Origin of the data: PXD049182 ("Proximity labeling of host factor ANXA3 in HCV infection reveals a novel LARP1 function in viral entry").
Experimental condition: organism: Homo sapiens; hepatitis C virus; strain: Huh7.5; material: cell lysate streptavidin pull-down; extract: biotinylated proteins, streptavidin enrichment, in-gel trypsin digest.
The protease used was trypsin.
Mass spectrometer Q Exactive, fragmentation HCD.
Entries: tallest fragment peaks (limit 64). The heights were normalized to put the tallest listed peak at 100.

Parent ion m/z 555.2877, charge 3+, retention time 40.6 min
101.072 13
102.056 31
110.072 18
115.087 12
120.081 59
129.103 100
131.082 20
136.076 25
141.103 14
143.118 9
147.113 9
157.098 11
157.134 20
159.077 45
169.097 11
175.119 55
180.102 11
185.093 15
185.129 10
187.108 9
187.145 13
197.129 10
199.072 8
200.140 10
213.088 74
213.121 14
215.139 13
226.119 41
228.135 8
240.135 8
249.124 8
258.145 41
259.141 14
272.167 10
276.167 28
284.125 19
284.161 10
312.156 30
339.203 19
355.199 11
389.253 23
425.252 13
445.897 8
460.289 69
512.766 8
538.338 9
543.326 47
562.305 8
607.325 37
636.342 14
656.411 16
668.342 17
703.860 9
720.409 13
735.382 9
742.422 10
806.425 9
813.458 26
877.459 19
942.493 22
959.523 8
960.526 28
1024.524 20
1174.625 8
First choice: TGVAPDVFAENM(ox)KLR
Reliability: high, 99%
Mods: oxidation on M12
Calculated monoisotopic mass: 1662.8399 Da
Error: +0.8 ppm
Backbone bonds with an ion: 8 of 14
Observed mass: 1662.841 Da
Labelled peaks:
| m/z | ion |
|---|---|
| 175.12 | y(1) |
| 806.43 | y(6) |
| 877.46 | y(7) |
| 1024.52 | y(8) |
| 512.77 | y(8)²⁺ |
| 562.31 | y(9)²⁺ |
| 668.34 | y(11)²⁺ |
| 703.86 | y(12)²⁺ |
| 159.08 | b(2) |
| 258.15 | b(3) |
| 200.14 | y(3)-NH3²⁺ |
| 742.42 | y(6)-CH4SO |
| 813.46 | y(7)-CH4SO |
| 960.53 | y(8)-CH4SO |
| 1174.63 | y(10)-CH4SO |
| 636.34 | y(11)-CH4SO²⁺ |
| 240.14 | b(3)-H2O |
| 131.08 | a(2) |
| 228.14 | int(GVA) |
| 284.13 | int(APD) |
| 312.16 | int(PDV) |
| 102.06 | Imm-E |
| 120.08 | Imm-F |